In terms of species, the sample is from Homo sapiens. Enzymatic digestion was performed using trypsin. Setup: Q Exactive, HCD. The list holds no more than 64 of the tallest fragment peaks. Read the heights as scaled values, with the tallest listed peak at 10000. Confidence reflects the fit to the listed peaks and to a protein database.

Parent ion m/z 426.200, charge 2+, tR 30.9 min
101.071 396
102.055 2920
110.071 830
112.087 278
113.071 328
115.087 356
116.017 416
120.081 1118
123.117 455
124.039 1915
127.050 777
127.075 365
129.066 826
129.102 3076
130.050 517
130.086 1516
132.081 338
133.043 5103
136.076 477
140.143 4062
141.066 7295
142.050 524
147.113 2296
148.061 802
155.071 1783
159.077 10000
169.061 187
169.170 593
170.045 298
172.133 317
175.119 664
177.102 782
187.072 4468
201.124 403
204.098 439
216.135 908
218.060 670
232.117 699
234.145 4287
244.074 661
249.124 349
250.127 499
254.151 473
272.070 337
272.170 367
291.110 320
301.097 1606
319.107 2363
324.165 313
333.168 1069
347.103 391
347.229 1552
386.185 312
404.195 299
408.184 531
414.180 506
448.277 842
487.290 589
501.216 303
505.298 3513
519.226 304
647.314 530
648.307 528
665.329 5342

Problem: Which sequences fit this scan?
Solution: GEC(cam)GTLSK, 99%

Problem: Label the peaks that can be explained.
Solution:
m/z 102.055: immonium E
m/z 129.102: y(1)-H2O
m/z 130.086: y(1)-NH3
m/z 133.043: immonium C(cam)
m/z 147.113: y(1)
m/z 159.077: a(2)
m/z 169.061: b(2)-H2O
m/z 187.072: b(2)
m/z 201.124: internal LS
m/z 216.135: y(2)-H2O
m/z 218.060: internal C(cam)G
m/z 234.145: y(2)
m/z 319.107: a(3)
m/z 324.165: y(6)-H2O++
m/z 333.168: y(6)++
m/z 347.103: b(3)
m/z 347.229: y(3)
m/z 448.277: y(4)
m/z 487.290: y(5)-H2O
m/z 505.298: y(5)
m/z 647.314: y(6)-H2O
m/z 648.307: y(6)-NH3
m/z 665.329: y(6)

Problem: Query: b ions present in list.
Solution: b2 and b3.